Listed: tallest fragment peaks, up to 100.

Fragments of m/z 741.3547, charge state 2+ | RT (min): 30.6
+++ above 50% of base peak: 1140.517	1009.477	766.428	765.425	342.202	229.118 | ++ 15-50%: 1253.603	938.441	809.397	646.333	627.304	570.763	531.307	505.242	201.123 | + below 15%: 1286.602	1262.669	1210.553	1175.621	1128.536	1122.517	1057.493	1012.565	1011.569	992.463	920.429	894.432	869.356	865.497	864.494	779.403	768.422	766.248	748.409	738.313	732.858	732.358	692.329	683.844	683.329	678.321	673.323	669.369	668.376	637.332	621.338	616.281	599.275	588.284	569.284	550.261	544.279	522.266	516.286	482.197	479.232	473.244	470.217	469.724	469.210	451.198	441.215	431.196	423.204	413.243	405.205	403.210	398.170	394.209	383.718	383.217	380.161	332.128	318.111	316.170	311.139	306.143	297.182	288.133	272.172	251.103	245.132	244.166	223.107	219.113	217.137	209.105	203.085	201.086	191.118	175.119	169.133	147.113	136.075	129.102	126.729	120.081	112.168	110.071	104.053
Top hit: DLLMAEYDKMPR
Probability: 0.90
Mods: none | Molecular formula: C64H104N16O20S2 | Calculated mass: 1480.7054 Da | Share of listed intensity explained: 63% | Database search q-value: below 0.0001 | Protein match: 2-alkenal reductase (Amuc_0669, B2UPX1) | Location: 362-373 | Taxon: Akkermansia muciniphila | Neutral mass: 1480.695 Da | Residues whose order the peaks leave open: none
Peak labels: 104.053 imm(M), 136.075 imm(Y), 175.119 y1, 201.086 internal AE, 201.123 a2, 203.085 internal MA, 217.137 internal LM-28, 229.118 b2, 245.132 internal LM, 272.172 y2, 316.170 internal LMA, 332.128 internal MAE, 342.202 b3, 403.210 y3, 405.205 y6^2, 469.724 y7^2, 473.244 b4, 505.242 y8^2, 516.286 a5, 531.307 y4, 544.279 b5, 570.763 y9^2, 627.304 y10^2, 646.333 y5, 673.323 b6, 683.844 y11^2, 732.358 precursor-18^2, 732.858 precursor-18^2 iso1, 809.397 y6, 920.429 y7-18, 938.441 y7, 1009.477 y8, 1122.517 y9-18, 1140.517 y9, 1210.553 b10, 1253.603 y10
Likely interfering peptide: AFSYFVPPQAQPK/2 at m/z 740.38, with 147.113 y1, 219.113 b2, 244.166 y2, 306.143 b3, 469.210 b4, 616.281 b5, 668.376 y6, 765.425 y7, 864.494 y8, 1011.569 y9

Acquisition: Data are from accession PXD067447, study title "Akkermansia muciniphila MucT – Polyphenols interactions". The origin of the sample is Akkermansia muciniphila ATCC BAA-835. Sample conditions: strain: MucT (ATCC BAA-835); material: cells; medium: basal medium; treatment: vehicle control; time: 12 h. Digest: trypsin. Spectra were recorded on Orbitrap Exploris 480 using HCD fragmentation.